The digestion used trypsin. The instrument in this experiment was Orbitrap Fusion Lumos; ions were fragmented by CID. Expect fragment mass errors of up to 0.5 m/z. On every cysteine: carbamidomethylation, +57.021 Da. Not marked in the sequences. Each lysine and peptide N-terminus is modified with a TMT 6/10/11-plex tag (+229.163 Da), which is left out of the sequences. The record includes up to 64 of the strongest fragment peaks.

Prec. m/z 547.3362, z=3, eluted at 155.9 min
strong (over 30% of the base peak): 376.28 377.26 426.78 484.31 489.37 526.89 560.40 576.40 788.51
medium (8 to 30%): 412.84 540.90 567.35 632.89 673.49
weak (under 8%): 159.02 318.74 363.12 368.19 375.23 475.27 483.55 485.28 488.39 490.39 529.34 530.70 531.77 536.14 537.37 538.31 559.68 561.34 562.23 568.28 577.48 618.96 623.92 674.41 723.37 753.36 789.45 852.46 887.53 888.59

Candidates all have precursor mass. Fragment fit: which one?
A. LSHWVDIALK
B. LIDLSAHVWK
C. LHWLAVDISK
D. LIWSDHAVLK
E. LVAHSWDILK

A

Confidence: 0.99
Peak identities: 159.02 is immonium W; 376.28 is y1; 426.78 is b5²⁺; 484.31 is b6²⁺; 489.37 is y2; 490.39 is y2 M+1; 537.37 is y7²⁺; 540.90 is b7²⁺; 560.40 is y3; 561.34 is y3 M+1; 567.35 is b3; 568.28 is b3 M+1; 576.40 is b8²⁺; 632.89 is b9²⁺; 673.49 is y4; 674.41 is y4 M+1; 753.36 is b4; 788.51 is y5; 789.45 is y5 M+1; 852.46 is b5; 887.53 is y6; 888.59 is y6 M+1